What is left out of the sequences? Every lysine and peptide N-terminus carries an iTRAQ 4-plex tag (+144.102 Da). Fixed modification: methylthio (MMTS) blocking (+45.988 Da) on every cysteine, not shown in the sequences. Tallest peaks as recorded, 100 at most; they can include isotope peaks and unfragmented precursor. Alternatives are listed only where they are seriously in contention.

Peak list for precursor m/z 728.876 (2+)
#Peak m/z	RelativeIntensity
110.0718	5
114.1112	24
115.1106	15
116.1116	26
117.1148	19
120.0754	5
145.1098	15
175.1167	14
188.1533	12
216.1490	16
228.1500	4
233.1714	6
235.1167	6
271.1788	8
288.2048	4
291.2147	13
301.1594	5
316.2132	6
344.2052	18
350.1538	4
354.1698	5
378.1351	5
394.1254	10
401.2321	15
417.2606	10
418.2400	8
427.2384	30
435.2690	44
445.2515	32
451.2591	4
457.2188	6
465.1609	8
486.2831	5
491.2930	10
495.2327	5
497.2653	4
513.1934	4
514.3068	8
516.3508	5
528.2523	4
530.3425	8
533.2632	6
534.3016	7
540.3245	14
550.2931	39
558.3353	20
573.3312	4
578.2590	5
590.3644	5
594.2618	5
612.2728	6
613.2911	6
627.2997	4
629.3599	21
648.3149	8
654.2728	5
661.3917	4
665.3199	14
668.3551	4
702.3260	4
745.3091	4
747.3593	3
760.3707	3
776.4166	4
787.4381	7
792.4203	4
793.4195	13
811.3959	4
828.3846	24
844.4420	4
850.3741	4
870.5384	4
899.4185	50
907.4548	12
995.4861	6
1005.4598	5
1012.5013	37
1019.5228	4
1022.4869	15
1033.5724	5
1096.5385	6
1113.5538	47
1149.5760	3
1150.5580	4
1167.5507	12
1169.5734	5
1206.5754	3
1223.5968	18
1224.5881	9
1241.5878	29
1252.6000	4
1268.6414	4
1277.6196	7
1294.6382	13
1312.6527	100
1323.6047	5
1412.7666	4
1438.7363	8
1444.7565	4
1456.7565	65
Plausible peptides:
1. AQTIAYDDFIR	99%
Modified residues: only the fixed ones
Molecular formula: C63[13C]3H101N16[15N]O20
Share of listed intensity explained: 64%
Protein: Ribosome-binding ATPase YchF (ychF, A0A2W1KKH1)
Location: 319-329
Species: Acidithiobacillus ferrooxidans
Precursor neutral mass: 1455.737 Da
Marked peaks:
* 114.1112 = reporter ion
* 115.1106 = reporter ion
* 116.1116 = reporter ion
* 117.1148 = reporter ion
* 145.1098 = intact tag
* 175.1167 = y1
* 188.1533 = a1
* 216.1490 = b1
* 271.1788 = y2-NH3
* 288.2048 = y2
* 316.2132 = a2
* 344.2052 = b2
* 394.1254 = internal-YDD
* 417.2606 = a3
* 418.2400 = y3-NH3
* 427.2384 = b3-H2O
* 435.2690 = y3
* 445.2515 = b3
* 465.1609 = internal-AYDD
* 530.3425 = a4
* 533.2632 = y4-NH3
* 540.3245 = b4-H2O
* 550.2931 = y4
* 558.3353 = b4
* 629.3599 = b5
* 665.3199 = y5
* 792.4203 = b6
* 828.3846 = y6
* 899.4185 = y7
* 907.4548 = b7
* 995.4861 = y8-NH3
* 1005.4598 = b8-NH3
* 1012.5013 = y8
* 1022.4869 = b8
* 1096.5385 = y9-NH3
* 1113.5538 = y9
* 1169.5734 = b9
* 1223.5968 = y10-H2O
* 1241.5878 = y10
* 1456.7565 = precursor

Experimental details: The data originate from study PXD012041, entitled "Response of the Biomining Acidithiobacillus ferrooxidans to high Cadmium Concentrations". The sample material stems from Acidithiobacillus ferrooxidans ATCC 53993. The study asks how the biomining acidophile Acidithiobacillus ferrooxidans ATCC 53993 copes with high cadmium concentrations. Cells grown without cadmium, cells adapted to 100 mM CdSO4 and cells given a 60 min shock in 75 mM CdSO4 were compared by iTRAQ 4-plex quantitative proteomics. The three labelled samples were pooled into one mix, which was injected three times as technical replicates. The sample: strain: ATCC 53993; material: cells; itraq mix: control (114), adapted to 100 mM CdSO4 (115), 60 min shock in 75 mM CdSO4 (116). Digestion was done with trypsin. Acquisition was done on TripleTOF 5600.